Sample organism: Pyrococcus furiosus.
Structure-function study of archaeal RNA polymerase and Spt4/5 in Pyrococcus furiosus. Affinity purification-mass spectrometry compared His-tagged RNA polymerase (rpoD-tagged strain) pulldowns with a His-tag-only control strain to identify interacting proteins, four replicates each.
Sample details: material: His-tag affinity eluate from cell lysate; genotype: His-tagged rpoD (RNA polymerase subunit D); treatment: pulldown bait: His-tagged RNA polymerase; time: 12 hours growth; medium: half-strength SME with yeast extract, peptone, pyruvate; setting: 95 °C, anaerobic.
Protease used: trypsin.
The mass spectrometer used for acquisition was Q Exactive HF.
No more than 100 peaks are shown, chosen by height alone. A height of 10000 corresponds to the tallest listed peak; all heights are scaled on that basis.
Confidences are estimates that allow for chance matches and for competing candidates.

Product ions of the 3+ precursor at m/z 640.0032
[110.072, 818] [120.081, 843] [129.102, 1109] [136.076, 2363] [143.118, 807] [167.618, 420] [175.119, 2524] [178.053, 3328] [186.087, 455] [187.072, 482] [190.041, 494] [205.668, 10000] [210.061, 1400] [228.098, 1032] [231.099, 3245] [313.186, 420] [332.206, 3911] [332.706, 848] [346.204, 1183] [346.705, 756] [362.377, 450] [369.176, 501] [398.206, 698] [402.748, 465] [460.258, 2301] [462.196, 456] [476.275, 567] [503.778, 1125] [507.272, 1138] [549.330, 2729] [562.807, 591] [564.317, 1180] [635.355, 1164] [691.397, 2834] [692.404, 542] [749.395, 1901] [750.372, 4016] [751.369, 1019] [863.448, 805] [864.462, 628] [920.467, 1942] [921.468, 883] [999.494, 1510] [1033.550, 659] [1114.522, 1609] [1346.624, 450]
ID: GLVRQHLDSYNAFIER [high, 99%]
Elemental formula: C85H132N26O25 | Share of listed intensity explained: 36% | Bonds covered: 8 of 15 | From protein: DNA-directed RNA polymerase subunit beta (PF1564, Q8U0M3) | Location: 26-41 | Precursor neutral mass: 1916.988 Da
Fragment ions: y1 +R at 175.119; y4 +FIE at 564.317; y5 +A at 635.355; y6 +N at 749.395; y8 +SY at 999.494; y9 +D at 1114.522; b6 at 691.397; b6²⁺ at 346.204; b7²⁺ +L at 402.748; b8²⁺ +D at 460.258; b9²⁺ +S at 503.778; b15-H2O²⁺ at 863.448; a2 at 143.118; immonium H at 110.072; immonium F at 120.081; immonium Y at 136.076; b6²⁺ isotope at 346.705; b6 isotope at 692.404